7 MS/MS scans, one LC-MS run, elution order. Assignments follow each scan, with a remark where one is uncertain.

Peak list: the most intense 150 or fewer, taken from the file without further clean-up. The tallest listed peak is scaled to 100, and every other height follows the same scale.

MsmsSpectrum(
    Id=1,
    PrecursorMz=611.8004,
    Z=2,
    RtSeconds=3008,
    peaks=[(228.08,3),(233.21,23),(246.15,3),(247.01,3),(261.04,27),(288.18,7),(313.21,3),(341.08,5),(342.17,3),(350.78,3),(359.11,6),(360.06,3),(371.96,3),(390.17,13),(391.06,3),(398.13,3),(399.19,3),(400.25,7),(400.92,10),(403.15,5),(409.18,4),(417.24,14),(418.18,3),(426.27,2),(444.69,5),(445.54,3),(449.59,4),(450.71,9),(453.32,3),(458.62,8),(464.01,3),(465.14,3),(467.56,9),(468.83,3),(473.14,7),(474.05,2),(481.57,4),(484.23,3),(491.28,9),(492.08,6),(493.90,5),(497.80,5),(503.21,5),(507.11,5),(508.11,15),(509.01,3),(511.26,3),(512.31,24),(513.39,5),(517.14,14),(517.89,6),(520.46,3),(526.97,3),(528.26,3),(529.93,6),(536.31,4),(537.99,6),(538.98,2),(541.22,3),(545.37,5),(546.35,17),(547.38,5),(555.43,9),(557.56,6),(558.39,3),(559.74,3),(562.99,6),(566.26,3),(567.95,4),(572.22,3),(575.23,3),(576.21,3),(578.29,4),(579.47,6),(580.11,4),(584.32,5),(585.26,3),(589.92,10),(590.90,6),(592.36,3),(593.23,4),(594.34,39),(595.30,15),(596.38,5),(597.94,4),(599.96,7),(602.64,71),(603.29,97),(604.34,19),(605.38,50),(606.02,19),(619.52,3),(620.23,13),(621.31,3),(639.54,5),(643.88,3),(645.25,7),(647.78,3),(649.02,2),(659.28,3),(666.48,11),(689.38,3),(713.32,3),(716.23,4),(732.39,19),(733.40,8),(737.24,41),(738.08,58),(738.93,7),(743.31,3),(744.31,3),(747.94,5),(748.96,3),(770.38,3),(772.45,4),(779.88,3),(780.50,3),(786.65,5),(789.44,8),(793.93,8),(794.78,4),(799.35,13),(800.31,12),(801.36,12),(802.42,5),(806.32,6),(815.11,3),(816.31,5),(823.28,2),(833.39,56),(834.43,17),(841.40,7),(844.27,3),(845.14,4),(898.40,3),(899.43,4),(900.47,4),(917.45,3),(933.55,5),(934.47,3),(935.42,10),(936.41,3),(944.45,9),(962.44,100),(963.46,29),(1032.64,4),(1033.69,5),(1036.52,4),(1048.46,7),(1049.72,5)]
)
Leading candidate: LFETEGEELR
Confidence in the match: very strong, 99%
Precursor mass error: -1.2 ppm
Protein's organism: Escherichia coli
Cleavage: one end was not made by the enzyme
Assignments:
- y(8), 962.44
- y(5), 603.29
- prec-18(2+), 602.64
- y(7), 833.39
- y(8) M+1, 963.46
- b(2), 261.04
- a(2), 233.21
- y(6), 732.39
- y(5) M+1, 604.34
- y(4), 546.35
- y(7) M+1, 834.43
- y(3), 417.24
- b(3), 390.17
- b(5), 620.23
- b(8), 935.42
- b(4), 491.28
- y(8)-18, 944.45
- y(9)(2+), 555.43
- y(6) M+1, 733.40
- y(2), 288.18
- y(3)-17, 400.25
- b(9), 1048.46
- b(7), 806.32
- y(4) M+1, 547.38
- b(5) M+1, 621.31
- b(3) M+1, 391.06
- b(8) M+1, 936.41
- b(6)-18, 659.28
- y(3) M+1, 418.18

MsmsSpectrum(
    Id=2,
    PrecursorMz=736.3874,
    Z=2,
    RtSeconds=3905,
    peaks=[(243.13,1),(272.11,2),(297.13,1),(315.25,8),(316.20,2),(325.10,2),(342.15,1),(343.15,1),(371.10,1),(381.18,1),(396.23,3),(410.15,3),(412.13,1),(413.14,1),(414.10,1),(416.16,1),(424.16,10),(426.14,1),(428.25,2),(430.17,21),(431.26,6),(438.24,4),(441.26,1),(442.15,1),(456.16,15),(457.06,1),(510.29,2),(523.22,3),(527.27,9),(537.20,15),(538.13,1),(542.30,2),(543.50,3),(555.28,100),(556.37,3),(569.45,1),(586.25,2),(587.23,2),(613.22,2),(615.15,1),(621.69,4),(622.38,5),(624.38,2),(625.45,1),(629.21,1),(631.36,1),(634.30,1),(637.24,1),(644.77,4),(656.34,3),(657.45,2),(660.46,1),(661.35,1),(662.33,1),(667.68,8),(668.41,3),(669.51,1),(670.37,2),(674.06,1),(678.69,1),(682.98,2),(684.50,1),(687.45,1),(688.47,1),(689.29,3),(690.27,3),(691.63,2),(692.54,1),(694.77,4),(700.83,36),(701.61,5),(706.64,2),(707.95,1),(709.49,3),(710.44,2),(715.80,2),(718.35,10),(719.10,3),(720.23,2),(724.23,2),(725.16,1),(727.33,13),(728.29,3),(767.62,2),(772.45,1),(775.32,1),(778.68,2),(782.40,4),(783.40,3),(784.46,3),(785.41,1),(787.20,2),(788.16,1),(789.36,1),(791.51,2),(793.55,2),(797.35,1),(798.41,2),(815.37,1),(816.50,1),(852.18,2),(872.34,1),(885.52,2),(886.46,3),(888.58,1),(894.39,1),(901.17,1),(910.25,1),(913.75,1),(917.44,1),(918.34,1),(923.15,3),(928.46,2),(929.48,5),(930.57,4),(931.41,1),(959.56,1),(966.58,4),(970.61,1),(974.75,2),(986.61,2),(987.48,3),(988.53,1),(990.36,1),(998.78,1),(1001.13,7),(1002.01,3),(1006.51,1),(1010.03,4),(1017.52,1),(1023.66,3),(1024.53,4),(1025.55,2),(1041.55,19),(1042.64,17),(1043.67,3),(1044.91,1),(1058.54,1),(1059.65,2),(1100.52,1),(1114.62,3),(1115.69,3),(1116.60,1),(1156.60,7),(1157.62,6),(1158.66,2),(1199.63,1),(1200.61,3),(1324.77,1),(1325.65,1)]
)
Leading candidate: DLQQTTQ(deam)LLDPAK
Confidence in the match: very weak, 35%
Other possibilities: DLQQ(deam)TTQLLDPAK - very weak, 35%; DLQ(deam)QTTQLLDPAK - very weak, 30%
Protein's organism: Escherichia coli
Assignments, taking the likeliest candidate:
- y(4), 430.17
- prec-18(2+), 727.33
- y(3), 315.25
- b(10), 1157.62
- y(4) M+1, 431.26
- y(11)(2+), 622.38
- b(8), 929.48
- b(9)-18, 1024.53
- b(8) M+1, 930.57
- y(6), 656.34
- y(9), 987.48
- y(5), 543.50
- y(8), 886.46
- b(10) M+1, 1158.66
- y(9) M+1, 988.53

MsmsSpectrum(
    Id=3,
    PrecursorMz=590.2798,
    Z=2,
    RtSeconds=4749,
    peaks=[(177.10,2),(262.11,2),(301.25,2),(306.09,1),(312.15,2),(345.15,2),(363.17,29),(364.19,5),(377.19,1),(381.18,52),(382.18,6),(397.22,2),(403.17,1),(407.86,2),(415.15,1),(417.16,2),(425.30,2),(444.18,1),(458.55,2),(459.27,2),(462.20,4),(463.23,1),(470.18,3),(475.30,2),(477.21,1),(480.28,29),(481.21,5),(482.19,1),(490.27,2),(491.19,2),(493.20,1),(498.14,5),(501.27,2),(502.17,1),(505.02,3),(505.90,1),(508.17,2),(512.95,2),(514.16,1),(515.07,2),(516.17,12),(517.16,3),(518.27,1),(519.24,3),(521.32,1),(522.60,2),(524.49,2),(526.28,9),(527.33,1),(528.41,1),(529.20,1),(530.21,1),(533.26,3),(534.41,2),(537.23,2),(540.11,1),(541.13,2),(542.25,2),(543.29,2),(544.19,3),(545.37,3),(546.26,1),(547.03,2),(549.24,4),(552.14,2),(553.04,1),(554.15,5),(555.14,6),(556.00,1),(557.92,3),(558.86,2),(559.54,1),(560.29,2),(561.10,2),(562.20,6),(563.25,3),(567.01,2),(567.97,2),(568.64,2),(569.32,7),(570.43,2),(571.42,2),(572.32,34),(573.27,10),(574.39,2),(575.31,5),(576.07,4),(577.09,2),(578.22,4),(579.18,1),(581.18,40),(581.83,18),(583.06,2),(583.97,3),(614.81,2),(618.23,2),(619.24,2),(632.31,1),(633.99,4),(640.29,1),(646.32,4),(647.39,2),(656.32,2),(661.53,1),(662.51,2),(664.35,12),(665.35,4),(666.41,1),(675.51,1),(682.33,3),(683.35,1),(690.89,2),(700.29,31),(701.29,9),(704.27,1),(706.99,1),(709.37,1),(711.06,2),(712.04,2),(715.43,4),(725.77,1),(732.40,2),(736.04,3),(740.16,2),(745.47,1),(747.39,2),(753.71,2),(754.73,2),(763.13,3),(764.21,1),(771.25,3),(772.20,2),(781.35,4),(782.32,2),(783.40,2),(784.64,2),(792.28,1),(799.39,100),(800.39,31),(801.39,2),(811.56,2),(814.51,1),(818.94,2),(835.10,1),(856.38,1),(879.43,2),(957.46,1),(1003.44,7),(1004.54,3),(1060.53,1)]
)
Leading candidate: EGDDVALVGFGT
Confidence in the match: strong, 85%
Other possibilities: another sequence or form - very weak, 15%
Precursor mass error: -0.4 ppm
Protein's organism: Escherichia coli
Cleavage: one end was not made by the enzyme
Assignments:
- b(8), 799.39
- y(4), 381.18
- prec-18(2+), 581.18
- b(7), 700.29
- b(8) M+1, 800.39
- y(5), 480.28
- y(4)-18, 363.17
- y(7), 664.35
- b(5), 516.17
- b(7) M+1, 701.29
- b(10), 1003.44
- y(4) M+1, 382.18
- y(6)-18, 575.31
- y(5) M+1, 481.21
- b(5)-18, 498.14
- y(7) M+1, 665.35
- y(5)-18, 462.20
- y(7)-18, 646.32
- b(8)-18, 781.35
- b(5) M+1, 517.16
- b(7)-18, 682.33
- b(10) M+1, 1004.54
- b(8)-18 M+1, 782.32
- y(7)-18 M+1, 647.39
- y(5)-18 M+1, 463.23
- b(7)-18 M+1, 683.35

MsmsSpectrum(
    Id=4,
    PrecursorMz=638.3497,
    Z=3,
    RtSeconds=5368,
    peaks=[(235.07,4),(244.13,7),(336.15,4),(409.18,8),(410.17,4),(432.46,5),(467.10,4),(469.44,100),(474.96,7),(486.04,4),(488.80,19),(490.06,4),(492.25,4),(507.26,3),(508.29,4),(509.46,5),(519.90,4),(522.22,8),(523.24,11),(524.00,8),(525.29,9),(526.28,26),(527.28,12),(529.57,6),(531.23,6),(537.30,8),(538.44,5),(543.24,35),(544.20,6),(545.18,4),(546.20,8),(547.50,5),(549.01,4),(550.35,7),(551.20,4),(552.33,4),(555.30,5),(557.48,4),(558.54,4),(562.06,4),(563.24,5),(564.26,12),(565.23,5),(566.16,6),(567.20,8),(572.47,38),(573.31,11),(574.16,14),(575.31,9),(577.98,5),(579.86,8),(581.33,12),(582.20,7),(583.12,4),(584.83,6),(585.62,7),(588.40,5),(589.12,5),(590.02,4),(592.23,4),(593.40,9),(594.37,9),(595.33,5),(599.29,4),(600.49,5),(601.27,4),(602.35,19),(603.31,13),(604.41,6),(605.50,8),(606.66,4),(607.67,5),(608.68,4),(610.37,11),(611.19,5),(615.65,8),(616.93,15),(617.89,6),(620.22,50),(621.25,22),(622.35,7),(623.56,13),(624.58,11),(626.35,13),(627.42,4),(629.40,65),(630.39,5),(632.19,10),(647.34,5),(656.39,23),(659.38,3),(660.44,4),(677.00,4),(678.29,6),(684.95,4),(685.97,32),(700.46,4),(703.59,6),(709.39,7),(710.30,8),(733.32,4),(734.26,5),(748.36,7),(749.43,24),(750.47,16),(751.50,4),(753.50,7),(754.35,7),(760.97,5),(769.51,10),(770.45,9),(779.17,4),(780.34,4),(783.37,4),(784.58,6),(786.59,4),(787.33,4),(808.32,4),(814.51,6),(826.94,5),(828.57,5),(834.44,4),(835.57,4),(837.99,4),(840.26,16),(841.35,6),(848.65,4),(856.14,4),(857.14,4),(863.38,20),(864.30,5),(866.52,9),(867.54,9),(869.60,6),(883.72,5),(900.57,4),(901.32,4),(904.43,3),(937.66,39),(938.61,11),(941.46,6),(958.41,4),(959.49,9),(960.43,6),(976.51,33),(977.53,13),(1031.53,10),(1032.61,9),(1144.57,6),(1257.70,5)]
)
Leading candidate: AYASNIENLPALLPAVEK
Confidence in the match: very strong, 99%
Precursor mass error: -1.7 ppm
Protein's organism: Escherichia coli
Cleavage: one end was not made by the enzyme
Assignments:
- y(9)(2+), 469.44
- b(12)(2+), 629.40
- b(6), 620.22
- y(9), 937.66
- b(11)(2+), 572.47
- y(5), 543.24
- b(9), 976.51
- b(13)(2+), 685.97
- y(5)-17 or y(10)(2+), 526.28
- b(7), 749.43
- y(6), 656.39
- b(6) M+1, 621.25
- b(8), 863.38
- b(6)-18, 602.35
- b(9)(2+), 488.80
- y(16)(2+) or y(8), 840.26
- b(9) M+1, 977.53
- y(9) M+1, 938.61
- y(7), 769.51
- y(5)-18, 525.29
- b(10)(2+), 537.30
- y(5) M+1, 544.20
- b(11), 1144.57
- b(8) M+1, 864.30
- b(12), 1257.70
- b(2), 235.07
- b(5), 507.26

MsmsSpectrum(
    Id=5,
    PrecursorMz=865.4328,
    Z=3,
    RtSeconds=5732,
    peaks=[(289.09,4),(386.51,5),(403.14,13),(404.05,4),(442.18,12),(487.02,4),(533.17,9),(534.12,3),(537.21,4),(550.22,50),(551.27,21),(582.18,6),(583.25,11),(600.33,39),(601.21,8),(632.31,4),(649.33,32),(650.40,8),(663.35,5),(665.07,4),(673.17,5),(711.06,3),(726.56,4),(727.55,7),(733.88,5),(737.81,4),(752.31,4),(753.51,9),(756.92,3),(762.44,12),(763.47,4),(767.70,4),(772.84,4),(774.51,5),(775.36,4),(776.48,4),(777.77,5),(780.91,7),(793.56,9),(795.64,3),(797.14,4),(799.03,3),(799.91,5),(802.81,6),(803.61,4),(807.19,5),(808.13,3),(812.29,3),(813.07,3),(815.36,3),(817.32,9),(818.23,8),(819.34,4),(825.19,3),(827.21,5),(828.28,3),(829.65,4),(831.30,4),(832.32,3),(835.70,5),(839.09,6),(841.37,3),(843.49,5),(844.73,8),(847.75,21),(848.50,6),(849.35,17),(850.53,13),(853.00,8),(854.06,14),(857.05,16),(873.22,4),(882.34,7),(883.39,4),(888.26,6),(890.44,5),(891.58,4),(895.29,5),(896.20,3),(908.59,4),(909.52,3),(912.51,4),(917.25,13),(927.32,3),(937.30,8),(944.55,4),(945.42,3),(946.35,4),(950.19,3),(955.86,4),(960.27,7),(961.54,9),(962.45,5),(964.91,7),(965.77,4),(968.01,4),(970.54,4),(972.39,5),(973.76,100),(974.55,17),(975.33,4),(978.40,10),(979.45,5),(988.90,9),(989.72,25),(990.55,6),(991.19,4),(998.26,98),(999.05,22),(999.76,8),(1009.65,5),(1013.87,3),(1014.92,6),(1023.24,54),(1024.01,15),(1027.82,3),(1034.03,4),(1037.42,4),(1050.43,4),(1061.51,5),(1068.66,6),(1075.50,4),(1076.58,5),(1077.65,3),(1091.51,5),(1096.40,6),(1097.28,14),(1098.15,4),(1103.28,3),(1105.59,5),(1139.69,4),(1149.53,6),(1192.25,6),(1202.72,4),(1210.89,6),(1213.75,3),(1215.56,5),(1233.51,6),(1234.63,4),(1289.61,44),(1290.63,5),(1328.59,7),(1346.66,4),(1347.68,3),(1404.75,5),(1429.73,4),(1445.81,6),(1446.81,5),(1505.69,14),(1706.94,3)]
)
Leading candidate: IDSGNIPSQYTESQLAQLVFNNR
Confidence in the match: very strong, 99%
Precursor mass error: -0.3 ppm
Protein's organism: Escherichia coli
Cleavage: one end was not made by the enzyme
Assignments:
- b(18)(2+), 973.76
- y(17)(2+), 998.26
- b(19)(2+), 1023.24
- y(4), 550.22
- y(11), 1289.61
- b(6), 600.33
- y(5), 649.33
- y(4) M+1, 551.27
- y(3), 403.14
- b(17)(2+), 917.25
- y(6), 762.44
- b(6)-17, 583.25
- y(4)-17, 533.17
- y(17)-18(2+), 988.90
- b(15)(2+), 817.32
- y(8), 961.54
- b(6) M+1, 601.21
- b(16)(2+), 853.00
- y(5) M+1, 650.40
- y(8) M+1, 962.45
- y(7), 890.44
- y(11) M+1, 1290.63
- b(10), 1075.50
- y(6) M+1, 763.47
- b(9), 912.51
- y(10), 1202.72
- y(3) M+1, 404.05
- y(2), 289.09
- y(5)-17, 632.31
- y(4)-17 M+1, 534.12

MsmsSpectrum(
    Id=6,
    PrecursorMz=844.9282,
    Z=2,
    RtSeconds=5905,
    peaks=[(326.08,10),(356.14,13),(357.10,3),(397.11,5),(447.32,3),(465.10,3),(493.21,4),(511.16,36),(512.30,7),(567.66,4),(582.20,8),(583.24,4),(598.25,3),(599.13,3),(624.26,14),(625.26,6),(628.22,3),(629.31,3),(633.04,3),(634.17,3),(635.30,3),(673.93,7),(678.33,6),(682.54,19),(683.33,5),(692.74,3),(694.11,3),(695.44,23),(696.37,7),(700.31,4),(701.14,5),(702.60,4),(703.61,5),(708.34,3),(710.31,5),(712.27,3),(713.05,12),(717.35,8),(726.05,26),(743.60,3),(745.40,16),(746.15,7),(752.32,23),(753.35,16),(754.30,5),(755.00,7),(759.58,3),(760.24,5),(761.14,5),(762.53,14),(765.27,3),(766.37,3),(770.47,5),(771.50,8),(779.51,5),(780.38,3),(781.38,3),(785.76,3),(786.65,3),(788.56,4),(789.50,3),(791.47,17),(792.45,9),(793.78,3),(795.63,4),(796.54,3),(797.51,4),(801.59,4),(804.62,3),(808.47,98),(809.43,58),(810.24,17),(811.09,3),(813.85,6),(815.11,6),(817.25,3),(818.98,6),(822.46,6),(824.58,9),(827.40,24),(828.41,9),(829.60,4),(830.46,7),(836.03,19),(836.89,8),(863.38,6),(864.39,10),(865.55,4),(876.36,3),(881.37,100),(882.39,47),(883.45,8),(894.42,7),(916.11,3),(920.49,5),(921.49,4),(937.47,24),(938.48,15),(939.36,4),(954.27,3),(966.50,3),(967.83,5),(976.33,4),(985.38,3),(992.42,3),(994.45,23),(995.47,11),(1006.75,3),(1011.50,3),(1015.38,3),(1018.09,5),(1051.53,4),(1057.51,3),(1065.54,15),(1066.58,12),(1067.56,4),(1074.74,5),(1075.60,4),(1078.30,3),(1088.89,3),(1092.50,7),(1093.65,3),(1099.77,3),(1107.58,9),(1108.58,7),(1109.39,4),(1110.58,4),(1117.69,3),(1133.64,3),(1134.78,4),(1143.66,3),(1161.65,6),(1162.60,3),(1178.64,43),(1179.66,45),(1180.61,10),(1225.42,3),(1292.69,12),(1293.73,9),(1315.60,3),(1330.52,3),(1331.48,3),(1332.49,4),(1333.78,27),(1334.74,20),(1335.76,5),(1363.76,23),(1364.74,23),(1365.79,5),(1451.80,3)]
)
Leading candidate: NQLPELIEQINASGY
Confidence in the match: very strong, 99%
Precursor mass error: +0.1 ppm
Protein's organism: Escherichia coli
Cleavage: one end was not made by the enzyme
Assignments:
- y(8), 881.37
- b(7), 808.47
- b(7) M+1, 809.43
- y(8) M+1, 882.39
- b(10), 1178.64
- y(5), 511.16
- y(12), 1333.78
- b(8), 937.47
- y(7), 752.32
- b(6), 695.44
- b(12), 1363.76
- b(12) M+1, 1364.74
- y(9), 994.45
- y(12) M+1, 1334.74
- prec-18(2+), 836.03
- b(7)-17, 791.47
- b(8) M+1, 938.48
- b(9), 1065.54
- y(6), 624.26
- b(3), 356.14
- b(9) M+1, 1066.58
- b(11), 1292.69
- y(9) M+1, 995.47
- y(3), 326.08
- y(8)-17, 864.39
- b(7)-17 M+1, 792.45
- y(10), 1107.58
- b(11) M+1, 1293.73
- b(5), 582.20
- y(5) M+1, 512.30
- y(10) M+1, 1108.58
- b(6) M+1, 696.37
- y(6) M+1, 625.26
- b(10)-17, 1161.65
- y(8)-18, 863.38
- b(6)-17, 678.33
- y(4), 397.11
- b(8)-17, 920.49
- y(5)-18, 493.21
- b(5) M+1, 583.24
- y(8)-17 M+1, 865.55
- b(3) M+1, 357.10
- b(10)-17 M+1, 1162.60
- y(12)-18, 1315.60

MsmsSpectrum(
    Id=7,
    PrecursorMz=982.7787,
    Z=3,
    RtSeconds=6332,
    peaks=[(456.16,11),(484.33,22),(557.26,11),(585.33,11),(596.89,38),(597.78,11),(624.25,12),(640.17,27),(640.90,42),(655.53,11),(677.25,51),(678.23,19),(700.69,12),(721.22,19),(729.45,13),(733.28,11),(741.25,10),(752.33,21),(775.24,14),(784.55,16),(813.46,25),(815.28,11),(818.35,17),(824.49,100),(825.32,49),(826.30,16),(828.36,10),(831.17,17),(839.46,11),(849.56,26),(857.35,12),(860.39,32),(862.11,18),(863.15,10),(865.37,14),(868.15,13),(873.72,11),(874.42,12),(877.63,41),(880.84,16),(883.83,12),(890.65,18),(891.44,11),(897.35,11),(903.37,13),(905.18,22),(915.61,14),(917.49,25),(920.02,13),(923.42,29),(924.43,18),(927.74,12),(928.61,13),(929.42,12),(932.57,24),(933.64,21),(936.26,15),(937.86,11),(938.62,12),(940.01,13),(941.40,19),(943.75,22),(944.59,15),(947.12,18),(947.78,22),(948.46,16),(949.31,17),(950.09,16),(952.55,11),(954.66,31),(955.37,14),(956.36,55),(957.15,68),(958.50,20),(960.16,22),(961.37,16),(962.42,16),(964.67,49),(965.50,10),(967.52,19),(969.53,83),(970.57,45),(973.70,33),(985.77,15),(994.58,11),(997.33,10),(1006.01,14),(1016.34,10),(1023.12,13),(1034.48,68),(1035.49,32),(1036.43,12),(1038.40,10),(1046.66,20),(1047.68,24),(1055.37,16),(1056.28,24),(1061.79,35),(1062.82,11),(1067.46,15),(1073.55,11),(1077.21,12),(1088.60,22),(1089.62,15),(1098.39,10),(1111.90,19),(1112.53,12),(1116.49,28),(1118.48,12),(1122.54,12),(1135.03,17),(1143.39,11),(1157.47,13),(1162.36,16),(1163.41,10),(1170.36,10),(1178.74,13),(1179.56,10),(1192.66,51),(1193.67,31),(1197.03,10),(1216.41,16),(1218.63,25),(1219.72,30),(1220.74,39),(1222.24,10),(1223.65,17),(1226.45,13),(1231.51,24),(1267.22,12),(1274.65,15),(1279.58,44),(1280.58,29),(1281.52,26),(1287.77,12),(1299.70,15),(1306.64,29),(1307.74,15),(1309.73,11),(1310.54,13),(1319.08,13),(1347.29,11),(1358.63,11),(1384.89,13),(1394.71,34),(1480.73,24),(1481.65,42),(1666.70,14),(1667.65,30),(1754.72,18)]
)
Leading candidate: YPEDELASEPWYSVSPGDVFPEEFR at M+1
Confidence in the match: strong, 90%
Protein's organism: Escherichia coli
Assignments:
- y(6), 824.49
- b(9), 1034.48
- y(16)(2+), 956.36
- y(5), 677.25
- y(10), 1192.66
- y(6) M+1, 825.32
- y(11), 1279.58
- b(15)(2+), 877.63
- y(10)(2+), 596.89
- b(19)(2+), 1061.79
- b(9) M+1, 1035.49
- y(10) M+1, 1193.67
- b(17)(2+), 954.66
- y(7), 923.42
- y(11) M+1, 1280.58
- b(12), 1480.73
- y(5) M+1, 678.23
- y(7) M+1, 924.43
- b(7), 818.35
- b(20)(2+), 1135.03
- b(13)(2+), 784.55
- b(14), 1666.70
- y(8), 1038.40

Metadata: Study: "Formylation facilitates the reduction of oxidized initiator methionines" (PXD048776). The sample was sourced from Escherichia coli. The protease used was trypsin. Precursor fragmentation: CID. Fragment tolerance: 0.5 m/z.